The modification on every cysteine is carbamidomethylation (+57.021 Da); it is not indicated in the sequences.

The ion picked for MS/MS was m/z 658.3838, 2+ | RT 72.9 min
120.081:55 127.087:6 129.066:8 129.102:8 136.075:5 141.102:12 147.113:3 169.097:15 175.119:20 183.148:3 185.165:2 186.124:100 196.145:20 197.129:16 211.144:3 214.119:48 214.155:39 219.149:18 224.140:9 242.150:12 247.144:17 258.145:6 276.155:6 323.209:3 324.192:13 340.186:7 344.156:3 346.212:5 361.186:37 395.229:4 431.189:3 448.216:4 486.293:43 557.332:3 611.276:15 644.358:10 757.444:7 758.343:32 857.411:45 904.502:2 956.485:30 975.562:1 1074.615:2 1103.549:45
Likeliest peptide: QIVAFLSAPLEK [very high, 99%]
Modified residues: none
Molecular formula: C62H102N14O17
Precursor error: -1.3 ppm
Explained intensity: 31%
Bonds covered: 9 of 11
Measured neutral mass: 1314.753 Da
Residues the ladder does not order: Q1-I2, P9-L10
Interpreted peaks: y1 = 147.113, y2 = 276.155, y4 = 486.293, y5 = 557.332, y6 = 644.358, y7 = 757.444, y8 = 904.502, y9 = 975.562, y10 = 1074.615, b2 = 242.150, y1-H2O = 129.102, y2-H2O = 258.145, b2-H2O = 224.140, b3-H2O = 323.209, b3-NH3 = 324.192, b4-NH3 = 395.229, a2 = 214.155, int(PLE) = 340.186, immonium F = 120.081
Further peaks fit a co-eluting peptide: NVFVVFYSGER, 2+, precursor 658.84. Ions: y1 = 175.119, b2 = 214.119, b3 = 361.186, y4 = 448.216, y5 = 611.276, y6 = 758.343, y7 = 857.411, b8 = 956.485, y9 = 1103.549

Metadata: Sample species: Arabidopsis thaliana. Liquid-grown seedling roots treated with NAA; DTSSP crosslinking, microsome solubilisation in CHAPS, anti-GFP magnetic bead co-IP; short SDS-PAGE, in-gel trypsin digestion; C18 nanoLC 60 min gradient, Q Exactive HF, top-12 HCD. Sample conditions: strain: Col-0; material: roots; treatment: naphthyl acetic acid; dose: 5 µM; time: 3 days after treatment (17 days growth); medium: 0.3x Murashige and Skoog, 1% sucrose, liquid; extract: anti-GFP co-immunoprecipitation of crosslinked microsomes. The proteins were cleaved with trypsin.